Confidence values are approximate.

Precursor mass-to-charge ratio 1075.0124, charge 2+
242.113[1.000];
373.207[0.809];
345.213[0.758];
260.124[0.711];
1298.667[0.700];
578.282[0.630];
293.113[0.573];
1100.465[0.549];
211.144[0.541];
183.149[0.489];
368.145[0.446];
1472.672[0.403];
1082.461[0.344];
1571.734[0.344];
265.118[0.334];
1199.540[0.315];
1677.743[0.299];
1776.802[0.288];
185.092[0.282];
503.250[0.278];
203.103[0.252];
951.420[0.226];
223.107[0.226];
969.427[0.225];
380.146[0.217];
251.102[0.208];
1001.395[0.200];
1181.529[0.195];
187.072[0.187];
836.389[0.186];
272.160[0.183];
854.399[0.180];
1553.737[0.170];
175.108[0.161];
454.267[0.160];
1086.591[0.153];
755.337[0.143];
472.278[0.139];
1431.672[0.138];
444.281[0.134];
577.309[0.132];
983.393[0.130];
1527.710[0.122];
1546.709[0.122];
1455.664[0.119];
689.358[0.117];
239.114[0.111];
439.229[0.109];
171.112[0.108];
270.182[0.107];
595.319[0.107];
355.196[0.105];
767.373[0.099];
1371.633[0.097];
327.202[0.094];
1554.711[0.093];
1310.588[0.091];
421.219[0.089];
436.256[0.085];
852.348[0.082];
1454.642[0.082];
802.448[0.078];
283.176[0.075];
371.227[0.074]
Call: TTGIVMDSGDGVTHTVPIYEG
Assignment confidence: 0.99
Calculated mass: 2148.0045 Da
Error: +2.7 ppm
Precursor neutral mass: 2148.010 Da
Identified fragments: internal GI at 171.112, a2 at 175.108, internal PI-CO at 183.149, b2-H2O at 185.092, y2-H2O at 187.072, b2 at 203.103, internal PI at 211.144, internal TH at 239.114, b3-H2O at 242.113, b3 at 260.124, internal YE-CO at 265.118, internal GIV at 270.182, internal TGI at 272.160, internal YE at 293.113, a4 at 345.213, b4-H2O at 355.196, y3 at 368.145, internal TGIV at 371.227, b4 at 373.207, internal VTHT at 439.229, a5 at 444.281, b5-H2O at 454.267, b5 at 472.278, internal PIYE at 503.250, y5 at 578.282, b14 at 1371.633, y14 at 1431.672, b15-H2O at 1454.642, b15 at 1472.672, y15 at 1546.709, b16-H2O at 1553.737, b16 at 1571.734, y16 at 1677.743, y17 at 1776.802

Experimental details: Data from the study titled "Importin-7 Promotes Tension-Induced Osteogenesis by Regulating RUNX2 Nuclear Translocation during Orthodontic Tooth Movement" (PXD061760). This sample is of Rattus norvegicus origin. BMSCs after 24 h cyclic tensile strain lysed in IP buffer; immunoprecipitation with anti-IPO7 or IgG on Protein A/G magnetic beads; LC-MS/MS on Q Exactive with HCD fragmentation. Sample conditions: material: bone marrow mesenchymal stem cells (lysate); pull-down: IgG control; extract: immunoprecipitate. The sample was digested using trypsin. Acquired on Q Exactive. Fragment peaks have been charge-reduced to 1+ wherever their charge could be determined.